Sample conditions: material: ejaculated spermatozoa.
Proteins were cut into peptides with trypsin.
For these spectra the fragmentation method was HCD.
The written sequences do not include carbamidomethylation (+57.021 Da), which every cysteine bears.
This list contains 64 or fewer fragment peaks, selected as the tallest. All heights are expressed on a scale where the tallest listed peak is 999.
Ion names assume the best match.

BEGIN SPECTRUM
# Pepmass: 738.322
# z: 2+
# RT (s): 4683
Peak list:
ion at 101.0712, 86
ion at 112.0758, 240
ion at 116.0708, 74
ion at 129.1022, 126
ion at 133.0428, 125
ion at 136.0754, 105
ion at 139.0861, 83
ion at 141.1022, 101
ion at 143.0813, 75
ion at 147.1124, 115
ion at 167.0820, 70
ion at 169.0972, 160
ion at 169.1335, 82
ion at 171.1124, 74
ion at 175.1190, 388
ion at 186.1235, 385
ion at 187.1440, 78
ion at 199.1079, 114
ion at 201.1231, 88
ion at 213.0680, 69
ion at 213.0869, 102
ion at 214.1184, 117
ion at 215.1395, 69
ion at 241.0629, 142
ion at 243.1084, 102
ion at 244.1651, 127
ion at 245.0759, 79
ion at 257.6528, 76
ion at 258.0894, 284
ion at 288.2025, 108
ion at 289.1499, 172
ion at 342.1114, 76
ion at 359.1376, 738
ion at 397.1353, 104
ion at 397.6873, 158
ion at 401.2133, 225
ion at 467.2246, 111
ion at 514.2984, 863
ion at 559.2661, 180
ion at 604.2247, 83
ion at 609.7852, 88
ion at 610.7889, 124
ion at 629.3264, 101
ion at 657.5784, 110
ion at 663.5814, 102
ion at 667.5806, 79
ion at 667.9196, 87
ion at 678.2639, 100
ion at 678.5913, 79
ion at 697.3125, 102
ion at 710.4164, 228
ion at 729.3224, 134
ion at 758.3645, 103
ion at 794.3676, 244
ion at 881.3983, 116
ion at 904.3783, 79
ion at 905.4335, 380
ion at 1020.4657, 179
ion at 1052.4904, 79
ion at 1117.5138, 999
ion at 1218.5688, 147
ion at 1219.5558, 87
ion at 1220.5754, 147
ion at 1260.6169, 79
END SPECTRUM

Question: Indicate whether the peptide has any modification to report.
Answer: No.

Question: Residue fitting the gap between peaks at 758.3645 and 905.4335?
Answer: The separation is 147.0690, consistent with phenylalanine (F) at residue mass 147.0684.

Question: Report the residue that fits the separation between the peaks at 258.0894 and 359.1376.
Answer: A difference of 101.0482 is observed; it matches threonine (T), residue mass 101.0477.

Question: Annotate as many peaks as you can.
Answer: 175.1190 [y_1+ +R], 401.2133 [y_3+ +PE], 514.2984 [y_4+ +L], 629.3264 [y_5+ +D], 758.3645 [y_6+ +E], 905.4335 [y_7+ +F], 1020.4657 [y_8+ +D], 1117.5138 [y_9+ +P], 559.2661 [y_9++], 1218.5688 [y_10+ +T], 609.7852 [y_10++], 258.0894 [b_2+ +CP], 359.1376 [b_3+ +T], 133.0428 [a_1+], 729.3224 [precursor-H2O++], 171.1124 [internal PT-CO], 199.1079 [internal PT], 213.0869 [internal PD], 245.0759 [internal ED], 604.2247 [internal PDFED]

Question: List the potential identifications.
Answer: CPTPDFEDLPER
Posterior probability: 90%
Other candidates: none found

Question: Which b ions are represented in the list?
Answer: b2 and b3.

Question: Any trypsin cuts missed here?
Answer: The peptide contains none.

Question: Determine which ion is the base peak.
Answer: m/z 1117.5138: y_9+, the last 9 residues (PDFEDLPER), charge 1+.